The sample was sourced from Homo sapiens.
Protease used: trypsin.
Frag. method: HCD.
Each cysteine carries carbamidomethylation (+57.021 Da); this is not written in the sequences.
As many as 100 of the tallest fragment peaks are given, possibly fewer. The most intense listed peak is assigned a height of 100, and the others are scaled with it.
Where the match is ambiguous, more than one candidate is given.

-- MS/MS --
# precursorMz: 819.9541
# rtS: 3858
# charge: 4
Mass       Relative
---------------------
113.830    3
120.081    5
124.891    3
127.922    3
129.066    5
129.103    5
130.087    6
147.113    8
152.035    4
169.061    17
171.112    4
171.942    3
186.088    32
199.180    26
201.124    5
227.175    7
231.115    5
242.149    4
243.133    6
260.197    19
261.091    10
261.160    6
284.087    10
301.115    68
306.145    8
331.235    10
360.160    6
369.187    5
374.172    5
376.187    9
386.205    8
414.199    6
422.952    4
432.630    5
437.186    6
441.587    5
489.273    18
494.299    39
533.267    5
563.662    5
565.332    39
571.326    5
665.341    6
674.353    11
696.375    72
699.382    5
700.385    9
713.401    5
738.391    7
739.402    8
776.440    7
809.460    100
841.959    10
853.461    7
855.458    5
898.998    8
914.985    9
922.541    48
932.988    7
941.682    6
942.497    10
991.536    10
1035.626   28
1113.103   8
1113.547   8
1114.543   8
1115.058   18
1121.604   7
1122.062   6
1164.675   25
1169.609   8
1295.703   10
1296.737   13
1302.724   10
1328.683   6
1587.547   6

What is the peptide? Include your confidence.
1) GQDIFIIQTIPRDVNTAVMELLIMAYALK - 99%

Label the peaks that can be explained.
* 120.081 = imm. F
* 129.103 = y1-18
* 130.087 = y1-17
* 147.113 = y1
* 169.061 = b2-17
* 171.112 = int AV
* 186.088 = b2
* 199.180 = int II-28
* 227.175 = int II
* 231.115 = int VM
* 242.149 = int IQ
* 243.133 = int EL
* 260.197 = y2
* 261.091 = int ME
* 261.160 = int IF
* 284.087 = b3-17
* 301.115 = b3
* 306.145 = int AYA
* 331.235 = y3
* 360.160 = int VME
* 369.187 = int PRD
* 374.172 = int MEL
* 376.187 = int DIF
* 386.205 = a4
* 414.199 = b4
* 437.186 = int MAYA
* 489.273 = int DIFI
* 494.299 = y4
* 565.332 = y5
* 674.353 = b6
* 696.375 = y6
* 809.460 = y7
* 922.541 = y8
* 932.988 = b17-18(2+)
* 991.536 = b18(2+)
* 1035.626 = y9
* 1164.675 = y10
* 1169.609 = b21-17(2+)
* 1295.703 = y11

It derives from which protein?
Phosphoribosyl pyrophosphate synthase-associated protein 1 (PRPSAP1, Q14558), residues 57 to 85.

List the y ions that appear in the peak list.
y1, y2, y3, y4, y5, y6, y7, y8, y9, y10 and y11.